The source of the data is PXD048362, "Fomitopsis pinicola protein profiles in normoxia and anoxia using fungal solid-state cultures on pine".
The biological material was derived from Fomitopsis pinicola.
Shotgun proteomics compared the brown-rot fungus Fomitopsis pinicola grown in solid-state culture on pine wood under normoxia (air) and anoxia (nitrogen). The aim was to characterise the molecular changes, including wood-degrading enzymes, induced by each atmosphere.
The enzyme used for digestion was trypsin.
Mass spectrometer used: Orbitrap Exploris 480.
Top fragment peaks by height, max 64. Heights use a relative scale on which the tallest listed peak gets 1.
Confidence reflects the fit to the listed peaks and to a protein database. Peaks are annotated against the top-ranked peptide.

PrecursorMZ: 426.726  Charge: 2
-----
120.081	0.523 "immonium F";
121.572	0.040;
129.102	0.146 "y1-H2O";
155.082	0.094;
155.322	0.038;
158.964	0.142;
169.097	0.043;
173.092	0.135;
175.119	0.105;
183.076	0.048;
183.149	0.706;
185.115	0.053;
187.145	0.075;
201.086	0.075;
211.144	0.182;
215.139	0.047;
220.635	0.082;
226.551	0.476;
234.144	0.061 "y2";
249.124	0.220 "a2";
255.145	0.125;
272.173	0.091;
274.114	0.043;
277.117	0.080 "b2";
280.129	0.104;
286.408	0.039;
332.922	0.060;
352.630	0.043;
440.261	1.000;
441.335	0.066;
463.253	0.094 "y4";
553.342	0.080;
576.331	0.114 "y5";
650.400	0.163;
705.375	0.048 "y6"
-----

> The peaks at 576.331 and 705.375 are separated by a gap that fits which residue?
Measured gap 129.044 versus residue mass 129.043: a match to glutamate (E).

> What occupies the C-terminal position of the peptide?
Residue: lysine (K).

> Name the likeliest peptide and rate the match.
FEITQSK [0.95]

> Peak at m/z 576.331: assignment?
It is y5 at m/z 576.331: the last 5 residues (ITQSK), charge 1+.